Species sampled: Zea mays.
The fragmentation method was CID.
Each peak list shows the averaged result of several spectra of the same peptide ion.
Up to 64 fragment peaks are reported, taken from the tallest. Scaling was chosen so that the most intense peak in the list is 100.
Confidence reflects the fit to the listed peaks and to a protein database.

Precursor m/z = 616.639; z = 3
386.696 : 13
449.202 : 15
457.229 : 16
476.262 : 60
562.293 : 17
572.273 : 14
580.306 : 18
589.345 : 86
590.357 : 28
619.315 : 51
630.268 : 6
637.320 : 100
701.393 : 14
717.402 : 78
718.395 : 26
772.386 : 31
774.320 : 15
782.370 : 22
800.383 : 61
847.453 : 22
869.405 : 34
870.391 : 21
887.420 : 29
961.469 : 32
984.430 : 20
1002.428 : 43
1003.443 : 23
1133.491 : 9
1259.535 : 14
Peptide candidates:
#1 EVHTLGYSDEQISELK - 99%
Bonds covered: 8 of 15
Residues the ladder does not order: E1-L5, S13-K16
Fragment annotation: b4-H2O at 449.202, y4 at 476.262, b5-H2O at 562.293, b5 at 580.306, y5 at 589.345, y5 iso1 at 590.357, b6-H2O at 619.315, b11²⁺ at 630.268, b6 at 637.320, y6 at 717.402, y6 iso1 at 718.395, a7 at 772.386, b7-H2O at 782.370, b7 at 800.383, b8-H2O at 869.405, b8 at 887.420, y8 at 961.469, b9-H2O at 984.430, b9 at 1002.428, b9 iso1 at 1003.443, b11 at 1259.535